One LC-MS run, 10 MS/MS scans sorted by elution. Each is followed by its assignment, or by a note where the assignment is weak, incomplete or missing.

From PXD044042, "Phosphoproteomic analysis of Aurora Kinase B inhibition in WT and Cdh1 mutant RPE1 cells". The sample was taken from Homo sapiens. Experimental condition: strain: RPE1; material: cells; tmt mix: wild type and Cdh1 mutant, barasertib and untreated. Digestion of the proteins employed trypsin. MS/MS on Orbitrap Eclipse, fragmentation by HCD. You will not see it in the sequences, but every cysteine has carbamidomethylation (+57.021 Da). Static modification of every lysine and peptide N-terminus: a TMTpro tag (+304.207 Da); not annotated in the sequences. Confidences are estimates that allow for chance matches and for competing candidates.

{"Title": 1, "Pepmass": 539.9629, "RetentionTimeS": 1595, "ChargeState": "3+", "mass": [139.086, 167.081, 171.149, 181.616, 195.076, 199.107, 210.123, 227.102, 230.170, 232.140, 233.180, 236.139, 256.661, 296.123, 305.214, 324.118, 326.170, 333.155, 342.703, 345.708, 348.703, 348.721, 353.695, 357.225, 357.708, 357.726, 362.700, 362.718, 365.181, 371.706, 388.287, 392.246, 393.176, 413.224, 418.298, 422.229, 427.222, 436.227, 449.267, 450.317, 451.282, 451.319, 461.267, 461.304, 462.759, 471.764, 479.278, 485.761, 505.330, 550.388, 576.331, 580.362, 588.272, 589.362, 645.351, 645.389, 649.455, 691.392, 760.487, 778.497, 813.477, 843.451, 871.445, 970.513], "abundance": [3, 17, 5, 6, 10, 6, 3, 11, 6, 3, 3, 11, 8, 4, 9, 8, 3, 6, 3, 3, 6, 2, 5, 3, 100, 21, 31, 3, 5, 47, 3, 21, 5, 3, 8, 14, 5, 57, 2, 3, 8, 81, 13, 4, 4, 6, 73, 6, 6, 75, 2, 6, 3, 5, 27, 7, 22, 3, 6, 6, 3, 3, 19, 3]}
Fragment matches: 451.319 is y1 +K, 550.388 is y2 +V, 649.455 is y3 +V, 778.497 is y4 +E, 392.246 is b1 +S, 479.278 is b2 +S, 576.331 is b3 +P, 760.487 is y4-18, 461.267 is b2-18, 645.351 is b4-98, 871.445 is b6-98, 970.513 is b7-98, 451.282 is a2, 199.107 is int PE-28, 227.102 is int PE, 326.170 is int PEV, 305.214 is intact tag
What it could be: {"SSPS(+79.97)PEVVK": "99%"}
Modifications: phosphorylation on S4 | Calculated mass: 1616.8672 Da | Error: -0.2 ppm

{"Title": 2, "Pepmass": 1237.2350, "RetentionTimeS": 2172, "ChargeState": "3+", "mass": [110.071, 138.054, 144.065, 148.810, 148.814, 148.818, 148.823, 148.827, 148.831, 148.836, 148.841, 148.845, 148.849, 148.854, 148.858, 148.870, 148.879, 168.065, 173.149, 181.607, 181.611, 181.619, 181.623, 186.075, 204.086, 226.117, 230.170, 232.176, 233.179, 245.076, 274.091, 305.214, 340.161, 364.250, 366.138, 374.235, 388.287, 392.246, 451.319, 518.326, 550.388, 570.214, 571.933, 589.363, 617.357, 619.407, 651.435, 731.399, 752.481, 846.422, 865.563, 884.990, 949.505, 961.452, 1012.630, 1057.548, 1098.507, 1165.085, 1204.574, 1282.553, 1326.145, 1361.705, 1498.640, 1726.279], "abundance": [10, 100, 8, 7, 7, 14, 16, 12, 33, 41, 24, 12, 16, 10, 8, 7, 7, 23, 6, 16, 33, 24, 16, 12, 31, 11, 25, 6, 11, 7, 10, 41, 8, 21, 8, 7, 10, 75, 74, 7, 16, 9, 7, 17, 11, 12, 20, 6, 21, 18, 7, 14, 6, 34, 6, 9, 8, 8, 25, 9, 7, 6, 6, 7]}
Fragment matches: 451.319 is y1 +K, 550.388 is y2 +V, 651.435 is y3 +T, 752.481 is y4 +T, 865.563 is y5 +L, 1012.630 is y6 +F, 1165.085 is y17^2+, 392.246 is b1 +S, 617.357 is b3 +PQ, 731.399 is b4 +N, 846.422 is b5 +D, 961.452 is b6 +D, 1098.507 is b7 +H, 1282.553 is b9-98, 1498.640 is b11-98, 364.250 is a1, 589.363 is a3, 340.161 is int PQN, 570.214 is int PQNDD, 110.071 is immonium H, 305.214 is intact tag
What it could be: {"SPQNDDHS(+79.97)DTDSEENRDNQQFLTTVK with an M+1 precursor": "90%"}
Modifications: phosphorylation on S8 | Calculated mass: 3707.6834 Da

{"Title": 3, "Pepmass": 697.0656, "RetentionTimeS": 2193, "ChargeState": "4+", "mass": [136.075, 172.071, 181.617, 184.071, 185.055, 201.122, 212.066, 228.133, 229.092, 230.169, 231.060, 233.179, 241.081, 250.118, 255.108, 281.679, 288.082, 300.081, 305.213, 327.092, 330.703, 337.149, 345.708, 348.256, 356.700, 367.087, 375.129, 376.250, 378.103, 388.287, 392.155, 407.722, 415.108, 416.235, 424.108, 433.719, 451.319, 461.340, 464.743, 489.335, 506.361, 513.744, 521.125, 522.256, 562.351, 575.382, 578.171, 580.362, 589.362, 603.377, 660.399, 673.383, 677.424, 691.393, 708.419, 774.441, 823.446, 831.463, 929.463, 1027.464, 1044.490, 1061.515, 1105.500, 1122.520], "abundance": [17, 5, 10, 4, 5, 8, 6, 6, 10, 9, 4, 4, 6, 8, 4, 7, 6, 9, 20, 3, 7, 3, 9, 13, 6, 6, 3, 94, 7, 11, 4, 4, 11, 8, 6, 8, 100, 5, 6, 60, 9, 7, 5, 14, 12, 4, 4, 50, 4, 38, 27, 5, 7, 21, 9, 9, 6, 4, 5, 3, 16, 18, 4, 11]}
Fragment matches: 451.319 is y1 +K, 580.362 is y2 +E, 708.419 is y3 +Q, 823.446 is y4 +D, 376.250 is b1 +A, 489.335 is b2 +L, 603.377 is b3 +N, 660.399 is b4 +G, 774.441 is b5 +N, 831.463 is b6 +G, 1061.515 is b8 +DD, 562.351 is y2-18, 281.679 is y2-18^2+, 691.393 is y3-17, 345.708 is y3-18^2+, 1122.520 is y7-98, 929.463 is b7-17, 1044.490 is b8-17, 348.256 is a1, 461.340 is a2, 575.382 is a3, 172.071 is int NG, 228.133 is int LN, 229.092 is int NN, 231.060 is int DD, 288.082 is int GDD, 392.155 is int NNY, 136.075 is immonium Y, 305.213 is intact tag
What it could be: {"ALNGNGDDLNNYDS(+79.97)DDQEK": "95%"}
Modifications: phosphorylation on S14 | Calculated mass: 2784.2373 Da | Error: -1.4 ppm | Termini: one end was not made by the enzyme

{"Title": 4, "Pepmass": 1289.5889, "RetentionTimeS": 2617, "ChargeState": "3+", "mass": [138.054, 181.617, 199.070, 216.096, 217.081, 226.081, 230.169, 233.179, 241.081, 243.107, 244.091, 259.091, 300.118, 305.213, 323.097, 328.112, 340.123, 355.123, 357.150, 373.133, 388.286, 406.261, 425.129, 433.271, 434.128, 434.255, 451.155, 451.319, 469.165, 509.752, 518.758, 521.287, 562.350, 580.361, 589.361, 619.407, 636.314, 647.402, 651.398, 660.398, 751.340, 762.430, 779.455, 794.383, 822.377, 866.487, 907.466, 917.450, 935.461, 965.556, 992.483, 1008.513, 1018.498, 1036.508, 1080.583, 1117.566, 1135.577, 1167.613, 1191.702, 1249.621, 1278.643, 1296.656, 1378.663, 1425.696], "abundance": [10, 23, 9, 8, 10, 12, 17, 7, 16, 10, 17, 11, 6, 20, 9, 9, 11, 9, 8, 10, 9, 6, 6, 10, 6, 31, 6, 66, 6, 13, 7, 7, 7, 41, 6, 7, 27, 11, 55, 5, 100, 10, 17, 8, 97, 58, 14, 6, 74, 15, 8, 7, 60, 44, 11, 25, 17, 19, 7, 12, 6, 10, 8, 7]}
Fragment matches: 451.319 is y1 +K, 580.361 is y2 +E, 651.398 is y3 +A, 779.455 is y4 +Q, 866.487 is y5 +S, 965.556 is y6 +V, 1080.583 is y7 +D, 1167.613 is y8 +S, 1296.656 is y9 +E, 1425.696 is y10 +E, 434.255 is b1 +E, 521.287 is b2 +S, 636.314 is b3 +D, 751.340 is b4 +D, 822.377 is b5 +A, 935.461 is b6 +L, 1036.508 is b7 +T, 1135.577 is b8 +V, 1249.621 is b9 +N, 1378.663 is b10 +E, 562.350 is y2-18, 762.430 is y4-17, 1278.643 is y9-18, 917.450 is b6-18, 1018.498 is b7-18, 1117.566 is b8-18, 406.261 is a1, 794.383 is a5, 907.466 is a6, 1008.513 is a7, 199.070 is int SE-18, 216.096 is int SQ, 217.081 is int SE, 226.081 is int NE-18, 241.081 is int EE-18, 243.107 is int NQ, 244.091 is int NE, 259.091 is int EE, 355.123 is int NEE-18, 357.150 is int NNQ, 373.133 is int NEE, 305.213 is intact tag
What it could be: {"ESDDALTVNEETSEENNQMEESDVSQAEK with an M+1 precursor": "95%"}
Modifications: only the fixed ones | Calculated mass: 3864.7464 Da

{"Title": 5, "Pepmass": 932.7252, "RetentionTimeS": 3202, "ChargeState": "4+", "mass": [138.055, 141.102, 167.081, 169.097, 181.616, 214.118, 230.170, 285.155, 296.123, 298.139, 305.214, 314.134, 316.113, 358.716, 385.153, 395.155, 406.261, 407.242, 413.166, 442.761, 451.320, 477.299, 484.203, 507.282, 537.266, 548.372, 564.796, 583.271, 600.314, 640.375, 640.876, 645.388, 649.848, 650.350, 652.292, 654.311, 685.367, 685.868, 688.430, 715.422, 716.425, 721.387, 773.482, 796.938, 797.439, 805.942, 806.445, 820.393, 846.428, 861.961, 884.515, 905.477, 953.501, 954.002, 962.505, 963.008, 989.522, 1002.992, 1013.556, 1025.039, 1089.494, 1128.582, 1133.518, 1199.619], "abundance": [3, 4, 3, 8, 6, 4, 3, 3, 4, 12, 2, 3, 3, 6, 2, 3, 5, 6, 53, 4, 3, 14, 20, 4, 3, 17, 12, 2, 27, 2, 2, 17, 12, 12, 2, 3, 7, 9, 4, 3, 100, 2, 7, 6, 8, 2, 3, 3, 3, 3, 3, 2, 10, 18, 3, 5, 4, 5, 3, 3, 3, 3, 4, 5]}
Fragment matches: 451.320 is y1 +K, 548.372 is y2 +P, 773.482 is y4 +PQ, 406.261 is b1 +T, 477.299 is b2 +A, 645.388 is b4 +PA, 716.425 is b5 +A, 884.515 is b7 +PA, 1013.556 is b8 +E, 1128.582 is b9 +D, 1199.619 is b10 +A, 640.375 is y9-98^2+, 796.938 is y12-98^2+, 953.501 is y15-98^2+, 688.430 is a5, 214.118 is int AAA, 285.155 is int AAAA, 296.123 is int PSE-18, 298.139 is int PAE, 314.134 is int PSE, 316.113 is int AED, 413.166 is int PAED, 484.203 is int PAEDA, 537.266 is int PAAPAE, 583.271 is int PAEDAV, 305.214 is intact tag, 640.876 is y9-98^2+ M+1, 797.439 is y12-98^2+ M+1, 954.002 is y15-98^2+ M+1
What it could be: {"TAPAAPAEDAVAAAAAAPSEPSEPSRPS(+79.97)PQPK": "70%", "TAPAAPAEDAVAAAAAAPSEPSEPS(+79.97)RPSPQPK": "15%"}
The fragments leave the site open.

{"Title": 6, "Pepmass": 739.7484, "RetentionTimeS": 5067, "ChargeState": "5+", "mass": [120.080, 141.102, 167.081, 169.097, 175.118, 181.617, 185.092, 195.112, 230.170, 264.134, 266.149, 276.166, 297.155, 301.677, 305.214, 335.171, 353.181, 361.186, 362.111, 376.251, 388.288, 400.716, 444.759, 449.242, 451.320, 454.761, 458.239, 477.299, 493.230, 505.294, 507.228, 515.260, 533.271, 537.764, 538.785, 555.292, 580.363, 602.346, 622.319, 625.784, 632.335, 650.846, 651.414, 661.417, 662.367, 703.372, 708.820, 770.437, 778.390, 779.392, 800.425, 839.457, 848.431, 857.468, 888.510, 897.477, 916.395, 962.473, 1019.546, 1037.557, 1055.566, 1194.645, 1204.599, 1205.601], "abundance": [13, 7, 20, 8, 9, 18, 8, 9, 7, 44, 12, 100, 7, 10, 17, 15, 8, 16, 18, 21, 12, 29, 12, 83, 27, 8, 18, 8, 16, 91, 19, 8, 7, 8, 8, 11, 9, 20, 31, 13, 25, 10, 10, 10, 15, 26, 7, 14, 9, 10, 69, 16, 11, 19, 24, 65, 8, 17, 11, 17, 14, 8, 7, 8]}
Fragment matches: 175.118 is y1 +R, 276.166 is y2 +T, 632.335 is y6, 703.372 is y7 +A, 800.425 is y8 +P, 400.716 is y8^2+, 897.477 is y9 +P, 449.242 is y9^2+, 1194.645 is y12 +PSL, 376.251 is b1 +A, 505.294 is b2 +E, 602.346 is b3 +P, 770.437 is b5 +PA, 857.468 is b6 +S, 1055.566 is b8 +PT, 839.457 is b6-18, 1037.557 is b8-18, 477.299 is a2, 141.102 is int PA-28, 167.081 is int SP-18, 169.097 is int PA, 185.092 is int SP, 195.112 is int PP, 266.149 is int PPA, 297.155 is int PAGA, 353.181 is int PPAS, 362.111 is int PPS(+79.97), 305.214 is intact tag
What it could be: {"AEPPASPTPPS(+79.97)PPPPPS(+79.97)PPAS(+79.97)PSLPPAGAIDTR": "65%"}

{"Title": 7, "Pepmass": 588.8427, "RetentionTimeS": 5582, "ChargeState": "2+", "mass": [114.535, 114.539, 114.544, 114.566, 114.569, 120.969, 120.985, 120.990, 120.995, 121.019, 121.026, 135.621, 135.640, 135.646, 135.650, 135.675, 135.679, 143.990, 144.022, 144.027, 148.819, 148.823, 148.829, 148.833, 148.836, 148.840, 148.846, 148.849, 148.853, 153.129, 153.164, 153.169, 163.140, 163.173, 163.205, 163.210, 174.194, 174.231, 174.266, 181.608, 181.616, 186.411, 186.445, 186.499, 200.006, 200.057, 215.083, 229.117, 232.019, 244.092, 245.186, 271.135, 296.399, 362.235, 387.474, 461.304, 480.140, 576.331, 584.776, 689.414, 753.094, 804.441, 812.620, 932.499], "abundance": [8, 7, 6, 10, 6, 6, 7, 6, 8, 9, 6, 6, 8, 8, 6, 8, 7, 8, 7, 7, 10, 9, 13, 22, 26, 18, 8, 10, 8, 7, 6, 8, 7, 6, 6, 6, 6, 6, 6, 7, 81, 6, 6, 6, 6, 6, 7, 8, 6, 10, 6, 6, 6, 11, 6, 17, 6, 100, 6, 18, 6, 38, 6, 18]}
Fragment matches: 245.186 is y2 +LL, 362.235 is b1 +G, 461.304 is b2 +V, 576.331 is b3 +D, 689.414 is b4 +L, 804.441 is b5 +D, 932.499 is b6 +Q
What it could be: {"GVDLDQLL": "98%"}
Modifications: only the fixed ones | Calculated mass: 1175.6722 Da | Error: -1.2 ppm | Termini: one end was not made by the enzyme

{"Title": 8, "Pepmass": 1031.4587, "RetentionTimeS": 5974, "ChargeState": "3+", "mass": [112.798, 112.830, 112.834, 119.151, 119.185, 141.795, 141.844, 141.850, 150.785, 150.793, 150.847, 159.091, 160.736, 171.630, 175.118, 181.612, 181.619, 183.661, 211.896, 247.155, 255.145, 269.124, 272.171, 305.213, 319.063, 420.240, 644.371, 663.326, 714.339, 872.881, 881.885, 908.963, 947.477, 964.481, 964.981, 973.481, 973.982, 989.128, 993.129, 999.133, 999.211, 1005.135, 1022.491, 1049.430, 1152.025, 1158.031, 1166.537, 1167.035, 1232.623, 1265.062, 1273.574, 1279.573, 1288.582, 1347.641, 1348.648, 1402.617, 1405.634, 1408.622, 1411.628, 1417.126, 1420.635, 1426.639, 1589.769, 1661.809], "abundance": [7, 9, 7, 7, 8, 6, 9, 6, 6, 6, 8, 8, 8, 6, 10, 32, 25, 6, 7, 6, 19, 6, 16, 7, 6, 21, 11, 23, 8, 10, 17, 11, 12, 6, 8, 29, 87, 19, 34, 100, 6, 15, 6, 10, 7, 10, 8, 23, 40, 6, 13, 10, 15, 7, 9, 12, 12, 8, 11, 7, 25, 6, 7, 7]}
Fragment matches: 175.118 is y1 +R, 272.171 is y2 +P, 644.371 is y6, 947.477 is y9 +SSE, 1232.623 is y11 +WV, 1347.641 is y12 +D, 1589.769 is y14 +LE, 908.963 is y16^2+ +RA, 973.481 is y17^2+ +E, 420.240 is b1 +D, 663.326 is b3 +QD, 255.145 is y2-17, 964.481 is y17-18^2+, 1166.537 is y21-98^2+, 1049.430 is b7-98, 881.885 is b13-98^2+, 159.091 is immonium W, 305.213 is intact tag, 964.981 is y17-18^2+ M+1, 1348.648 is y12 M+1
What it could be: {"DQDS(+79.97)SDDERALEDWVSSETSALPR": "45%", "DQDSS(+79.97)DDERALEDWVSSETSALPR": "40%"}
The fragments leave the site open.

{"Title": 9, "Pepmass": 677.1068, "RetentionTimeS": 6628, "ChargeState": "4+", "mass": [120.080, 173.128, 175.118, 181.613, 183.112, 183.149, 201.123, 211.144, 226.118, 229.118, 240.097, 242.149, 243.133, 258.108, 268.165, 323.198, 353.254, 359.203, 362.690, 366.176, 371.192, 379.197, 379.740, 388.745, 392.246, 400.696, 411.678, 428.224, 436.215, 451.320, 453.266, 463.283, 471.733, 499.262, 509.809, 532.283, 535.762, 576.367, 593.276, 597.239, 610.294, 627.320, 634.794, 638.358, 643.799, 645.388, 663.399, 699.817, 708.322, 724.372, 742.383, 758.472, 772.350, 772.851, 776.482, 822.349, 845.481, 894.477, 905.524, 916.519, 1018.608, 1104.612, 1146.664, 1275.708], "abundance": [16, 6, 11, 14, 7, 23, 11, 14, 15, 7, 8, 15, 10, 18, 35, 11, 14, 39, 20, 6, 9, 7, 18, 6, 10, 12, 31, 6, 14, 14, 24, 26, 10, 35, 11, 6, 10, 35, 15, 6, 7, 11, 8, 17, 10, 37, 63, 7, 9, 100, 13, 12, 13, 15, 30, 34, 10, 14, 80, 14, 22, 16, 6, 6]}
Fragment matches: 175.118 is y1 +R, 359.203 is y3 +PS, 597.239 is y5 +AS(+79.97), 822.349 is y7 +PQ, 411.678 is y7^2+, 392.246 is b1 +S, 463.283 is b2 +A, 576.367 is b3 +L, 663.399 is b4 +S, 776.482 is b5 +L, 905.524 is b6 +E, 1018.608 is b7 +L, 1146.664 is b8 +Q, 1275.708 is b9 +E, 428.224 is y4-98, 499.262 is y5-98, 627.320 is y6-98, 724.372 is y7-98, 362.690 is y7-98^2+, 894.477 is y9-98, 1104.612 is y11-98, 645.388 is b4-18, 758.472 is b5-18, 173.128 is int LS-28, 183.112 is int LS-18, 183.149 is int PL-28, 201.123 is int LS, 211.144 is int PL, 226.118 is int PQ, 229.118 is int EV, 240.097 is int QE-18, 242.149 is int LQ, 243.133 is int LE, 258.108 is int QE, 268.165 is int PLG, 371.192 is int ELQ
What it could be: {"SALSLELQEVEPLGLPQAS(+79.97)PSR": "99%"}
Modifications: phosphorylation on S19 | Calculated mass: 2704.4009 Da | Error: -1.0 ppm | Termini: one end was not made by the enzyme

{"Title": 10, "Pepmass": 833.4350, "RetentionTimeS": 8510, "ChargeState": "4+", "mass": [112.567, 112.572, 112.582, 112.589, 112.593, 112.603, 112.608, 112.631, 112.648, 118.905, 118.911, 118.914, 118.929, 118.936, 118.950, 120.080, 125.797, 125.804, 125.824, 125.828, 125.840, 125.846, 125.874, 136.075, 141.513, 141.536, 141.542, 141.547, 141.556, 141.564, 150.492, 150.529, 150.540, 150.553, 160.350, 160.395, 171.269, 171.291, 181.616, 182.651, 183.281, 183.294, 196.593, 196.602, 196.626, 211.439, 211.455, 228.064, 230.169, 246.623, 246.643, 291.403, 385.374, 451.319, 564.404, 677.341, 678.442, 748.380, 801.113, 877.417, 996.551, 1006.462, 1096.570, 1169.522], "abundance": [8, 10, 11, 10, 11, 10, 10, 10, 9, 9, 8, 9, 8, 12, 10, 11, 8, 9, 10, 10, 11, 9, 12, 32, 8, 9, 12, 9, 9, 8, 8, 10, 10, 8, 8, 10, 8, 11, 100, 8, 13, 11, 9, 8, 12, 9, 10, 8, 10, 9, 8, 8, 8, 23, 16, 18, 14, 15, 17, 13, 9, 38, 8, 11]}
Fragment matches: 451.319 is y1 +K, 564.404 is y2 +L, 678.442 is y3 +N, 677.341 is b3 +QED, 748.380 is b4 +A, 877.417 is b5 +E, 1006.462 is b6 +E, 1169.522 is b7 +Y, 120.080 is immonium F, 136.075 is immonium Y
What it could be: {"QEDAEEYLGFILNGLHEEM(+15.99)LNLK with an M+1 precursor": "75%", "QEDAEEYLGFILN(+0.98)GLHEEM(+15.99)LNLK": "10%"}
Either deamidation, or the instrument picked a heavier isotope.